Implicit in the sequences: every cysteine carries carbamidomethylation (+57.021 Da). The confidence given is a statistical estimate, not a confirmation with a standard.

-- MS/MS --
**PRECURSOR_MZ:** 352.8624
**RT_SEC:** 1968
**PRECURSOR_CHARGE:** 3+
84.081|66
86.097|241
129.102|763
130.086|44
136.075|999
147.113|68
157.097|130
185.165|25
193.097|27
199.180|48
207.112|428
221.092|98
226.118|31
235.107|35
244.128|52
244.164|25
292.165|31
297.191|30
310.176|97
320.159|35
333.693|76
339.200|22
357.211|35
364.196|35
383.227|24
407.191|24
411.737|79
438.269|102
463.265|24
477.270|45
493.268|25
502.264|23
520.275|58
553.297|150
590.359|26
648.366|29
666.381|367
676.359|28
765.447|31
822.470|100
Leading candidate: AYGVLDKYK - secure, 99%
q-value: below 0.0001
Measured neutral mass: 1055.565 Da
Order taken from the database: none
Annotated peaks: imm(K-NH3) 84.081; imm(L/I) 86.097; y1-H2O+ 129.102; y1-NH3+ 130.086; imm(Y) 136.075; y1+ 147.113; internal GV 157.097; internal YG-CO 193.097; a2+ 207.112; internal YG 221.092; b2+ 235.107; internal DK 244.128; y2-H2O+ 292.165; y2+ 310.176; internal YGV 320.159; y5++ 333.693; internal LDK 357.211; y6++ 383.227; internal DKY 407.191; y7++ 411.737; y3+ 438.269; y8++ 493.268; internal LDKY 520.275; y4+ 553.297; y5-H2O+ 648.366; y5+ 666.381; y6+ 765.447; y7+ 822.470

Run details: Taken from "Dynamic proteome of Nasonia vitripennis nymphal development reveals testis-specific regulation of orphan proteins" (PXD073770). Species: Nasonia vitripennis. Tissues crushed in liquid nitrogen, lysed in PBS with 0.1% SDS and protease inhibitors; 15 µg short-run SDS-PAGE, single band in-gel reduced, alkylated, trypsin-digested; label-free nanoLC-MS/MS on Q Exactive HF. Proteins were proteolysed with trypsin. The instrument in this experiment was Q Exactive HF.